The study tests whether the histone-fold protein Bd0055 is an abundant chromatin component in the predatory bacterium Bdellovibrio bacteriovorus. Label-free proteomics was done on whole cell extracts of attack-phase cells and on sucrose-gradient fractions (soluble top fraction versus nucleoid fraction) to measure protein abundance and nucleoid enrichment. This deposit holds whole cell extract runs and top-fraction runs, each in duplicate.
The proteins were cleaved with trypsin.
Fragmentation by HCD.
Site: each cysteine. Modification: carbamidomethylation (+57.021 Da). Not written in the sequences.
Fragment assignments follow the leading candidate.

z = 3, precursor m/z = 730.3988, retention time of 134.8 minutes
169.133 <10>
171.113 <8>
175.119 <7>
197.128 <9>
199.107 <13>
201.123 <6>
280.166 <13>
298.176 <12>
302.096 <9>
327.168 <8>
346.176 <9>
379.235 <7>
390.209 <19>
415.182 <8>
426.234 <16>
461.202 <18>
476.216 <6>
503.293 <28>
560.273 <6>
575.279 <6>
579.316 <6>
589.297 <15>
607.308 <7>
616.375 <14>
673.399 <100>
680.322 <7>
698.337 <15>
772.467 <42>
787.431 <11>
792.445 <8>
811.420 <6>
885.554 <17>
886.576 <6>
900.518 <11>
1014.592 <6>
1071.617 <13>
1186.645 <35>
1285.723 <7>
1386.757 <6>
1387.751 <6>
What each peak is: y6 = 673.399 | y7 = 772.467 | y11 = 1186.645 | y4 = 503.293 | y3 = 390.209 | y8 = 885.554 | b6-H2O = 589.297 | y5 = 616.375 | y10 = 1071.617 | int PVT-H2O = 280.166 | int PVT = 298.176 | int VP-CO = 169.133 | int VP = 197.128 | int N[Deamidated]GE = 302.096 | b3-H2O = 346.176 | int GI = 171.113 | int N[Deamidated]GEL = 415.182 | b6 = 607.308 | y1 = 175.119 | y9 = 1014.592 | int SI = 201.123 | y13 13C = 1387.751 | a6 = 579.316 | y13 = 1386.757
Leading candidate: YSISGVPVTVN[Deamidated]GELVGILTNR [very strong]
Mods: deamidation on N11
Formula: C97H161N25O32
Mass error: +0.3 ppm
Bonds covered: 12 of 20
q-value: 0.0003
From protein: Inosine-5'-monophosphate dehydrogenase (guaB, Q6MLD1)
Observed mass: 2188.175 Da
Order not shown by the fragments: Y1-V6, P7-V8, T9-V10, T19-N20